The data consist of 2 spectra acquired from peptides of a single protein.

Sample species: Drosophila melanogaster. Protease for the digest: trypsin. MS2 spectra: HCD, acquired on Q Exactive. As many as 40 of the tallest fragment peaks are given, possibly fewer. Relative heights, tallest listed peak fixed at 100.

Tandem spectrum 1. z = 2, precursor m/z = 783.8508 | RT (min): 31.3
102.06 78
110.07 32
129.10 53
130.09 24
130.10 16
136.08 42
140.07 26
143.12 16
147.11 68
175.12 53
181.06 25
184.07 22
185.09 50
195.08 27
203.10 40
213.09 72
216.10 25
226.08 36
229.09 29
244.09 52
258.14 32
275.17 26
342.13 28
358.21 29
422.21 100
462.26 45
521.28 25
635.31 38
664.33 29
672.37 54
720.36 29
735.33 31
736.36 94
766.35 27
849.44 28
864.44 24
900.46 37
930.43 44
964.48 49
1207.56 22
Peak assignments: 147.11: y1 +K; 275.17: y2 +Q; 422.21: y3 +M[Oxidation]; 521.28: y4 +V; 635.31: y5 +N; 736.36: y6 +T; 849.44: y7 +L; 964.48: y8 +D; 1207.56: y10 +NE; 129.10: y1-H2O; 130.09: y1-NH3; 258.14: y2-NH3; 358.21: y3-CH4SO; 213.09: b2-H2O; 342.13: b3-H2O; 102.06: a1; 203.10: a2; 216.10: internal TN; 226.08: internal EN-H2O; 244.09: internal EN
Potential peptides:
1. ETENEDLTNVM[Oxidation]QK (prob. 99%)

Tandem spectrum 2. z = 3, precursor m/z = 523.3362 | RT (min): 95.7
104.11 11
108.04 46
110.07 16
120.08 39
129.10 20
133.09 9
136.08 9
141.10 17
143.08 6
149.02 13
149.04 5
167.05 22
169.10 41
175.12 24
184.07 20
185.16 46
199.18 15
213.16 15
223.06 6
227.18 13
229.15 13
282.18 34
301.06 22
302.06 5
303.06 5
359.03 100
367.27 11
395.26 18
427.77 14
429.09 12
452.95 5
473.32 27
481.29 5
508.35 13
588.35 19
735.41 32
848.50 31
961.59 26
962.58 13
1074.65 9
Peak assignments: 175.12: y1 +R; 473.32: y4 +GLK; 588.35: y5 +D; 735.41: y6 +F; 848.50: y7 +L; 961.59: y8 +L; 481.29: y8²⁺; 1074.65: y9 +I; 213.16: b2 +IV; 185.16: a2; 282.18: internal PAL; 395.26: internal PALI; 508.35: internal PALIL; 120.08: immonium F
Potential peptides:
1. IVPALILLFDGLKR (prob. 99%)

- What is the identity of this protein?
  GH01576p (msk, Q86NK4).

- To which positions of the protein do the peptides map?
  ETENEDLTNVMQK (554-566), IVPALILLFDGLKR (859-872).

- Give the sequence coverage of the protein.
  That is 27 of 1049 residues, so 3%.